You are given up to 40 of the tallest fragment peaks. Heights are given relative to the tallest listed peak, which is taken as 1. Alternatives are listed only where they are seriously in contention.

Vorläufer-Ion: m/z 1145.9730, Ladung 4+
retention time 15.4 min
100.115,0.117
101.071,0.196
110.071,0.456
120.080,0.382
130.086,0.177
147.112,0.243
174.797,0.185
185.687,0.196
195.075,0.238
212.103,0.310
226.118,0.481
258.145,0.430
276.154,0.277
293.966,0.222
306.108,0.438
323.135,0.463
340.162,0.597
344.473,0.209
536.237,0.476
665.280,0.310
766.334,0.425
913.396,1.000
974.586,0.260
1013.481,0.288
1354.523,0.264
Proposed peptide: NPQNSAQTADGSHC(cam)AVSDVEM(ox)QEHYDEFFEEVFTEMEEK - 60%
Annotated peaks: 101.071: Imm-Q; 110.071: Imm-H; 120.080: Imm-F; 130.086: y1-17; 147.112: y1; 195.075: b2-17; 212.103: b2; 226.118: internal-PQ; 258.145: y2-18; 276.154: y2; 323.135: b3-17; 340.162: b3; 536.237: y4; 665.280: y5; 766.334: y6; 913.396: y7

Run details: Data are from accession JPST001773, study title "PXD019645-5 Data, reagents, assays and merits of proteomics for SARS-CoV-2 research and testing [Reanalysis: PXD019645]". Proteolytic enzyme: trypsin. The peptides were measured on Orbitrap Fusion Lumos.